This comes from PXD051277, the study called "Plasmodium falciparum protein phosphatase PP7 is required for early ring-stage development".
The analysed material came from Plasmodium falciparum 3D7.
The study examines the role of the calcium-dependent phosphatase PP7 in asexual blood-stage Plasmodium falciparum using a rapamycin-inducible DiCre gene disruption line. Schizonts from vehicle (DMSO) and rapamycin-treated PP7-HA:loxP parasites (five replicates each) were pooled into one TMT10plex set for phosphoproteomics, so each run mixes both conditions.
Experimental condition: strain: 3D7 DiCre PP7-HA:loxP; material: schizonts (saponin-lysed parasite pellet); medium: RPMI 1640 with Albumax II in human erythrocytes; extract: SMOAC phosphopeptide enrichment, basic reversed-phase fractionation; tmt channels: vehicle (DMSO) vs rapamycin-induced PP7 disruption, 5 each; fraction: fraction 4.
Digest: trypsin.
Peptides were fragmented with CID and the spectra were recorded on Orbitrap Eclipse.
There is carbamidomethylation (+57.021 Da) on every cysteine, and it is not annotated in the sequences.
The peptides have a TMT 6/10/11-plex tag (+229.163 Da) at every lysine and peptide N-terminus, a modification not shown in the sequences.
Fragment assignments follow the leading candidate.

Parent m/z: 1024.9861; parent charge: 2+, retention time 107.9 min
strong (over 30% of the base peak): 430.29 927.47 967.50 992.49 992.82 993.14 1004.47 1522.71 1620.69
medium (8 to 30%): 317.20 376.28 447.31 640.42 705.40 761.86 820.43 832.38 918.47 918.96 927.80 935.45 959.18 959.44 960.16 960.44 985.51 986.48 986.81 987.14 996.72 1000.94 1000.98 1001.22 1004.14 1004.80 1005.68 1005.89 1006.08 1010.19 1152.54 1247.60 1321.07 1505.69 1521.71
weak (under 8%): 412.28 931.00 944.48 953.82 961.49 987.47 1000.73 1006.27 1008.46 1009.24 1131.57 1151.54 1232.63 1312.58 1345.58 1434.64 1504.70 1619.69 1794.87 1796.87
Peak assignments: 376.28 y1, 447.31 y2, 705.40 y4, 820.43 y5, 935.45 y6, 1619.69 y11, 317.20 b1, 430.29 b2, 640.42 b4, 1004.47 y7-H3PO4, 1151.54 y8-H3PO4, 1521.71 y11-H3PO4, 412.28 b2-H2O, 1131.57 b8-H3PO4, 1504.70 b11-H3PO4, 1152.54 y8-H3PO4 M+1, 1505.69 b11-H3PO4 M+1
Candidate peptides:
1. SIPLCFS[+79.9663]DDEEAK: near certain, 99%
Monoisotopic mass: 2047.9579 Da; Intensity explained: 21%; Protein's organism: Plasmodium falciparum; Neutral mass: 2047.958 Da